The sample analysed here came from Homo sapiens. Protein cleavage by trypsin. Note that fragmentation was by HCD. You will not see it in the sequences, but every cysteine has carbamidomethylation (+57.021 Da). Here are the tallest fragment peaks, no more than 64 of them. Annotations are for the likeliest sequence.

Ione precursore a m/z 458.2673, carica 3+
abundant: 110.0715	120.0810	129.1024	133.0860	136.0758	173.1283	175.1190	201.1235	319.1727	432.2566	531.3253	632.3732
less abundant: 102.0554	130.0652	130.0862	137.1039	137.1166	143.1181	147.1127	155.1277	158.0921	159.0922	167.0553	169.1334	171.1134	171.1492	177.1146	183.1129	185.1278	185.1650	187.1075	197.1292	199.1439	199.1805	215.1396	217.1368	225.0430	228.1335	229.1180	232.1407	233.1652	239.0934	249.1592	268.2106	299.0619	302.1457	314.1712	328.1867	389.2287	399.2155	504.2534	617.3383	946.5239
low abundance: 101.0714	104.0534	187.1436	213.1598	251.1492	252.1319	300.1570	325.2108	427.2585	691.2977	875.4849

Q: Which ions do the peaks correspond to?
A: y1 (175.1190), y2 (232.1407), y3 (319.1727), y4 (432.2566), y5 (531.3253), y6 (632.3732), y10 (946.5239), b2 (229.1180), b3 (328.1867), b4 (427.2585), y1-NH3 (158.0921), y3-NH3 (302.1457), a2 (201.1235), int VAG (228.1335), int DVV (314.1712)

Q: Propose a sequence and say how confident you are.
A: LDVVAGSVTVLSGR
Match confidence: very strong, 99%

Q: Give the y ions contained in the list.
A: y1, y2, y3, y4, y5, y6 and y10.

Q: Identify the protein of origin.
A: EMILIN-1 (EMILIN1, Q9Y6C2), residues 369 to 382.

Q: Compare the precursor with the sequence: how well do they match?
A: Computed m/z 458.2647, giving +5.7 ppm error.

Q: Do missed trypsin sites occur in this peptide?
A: No.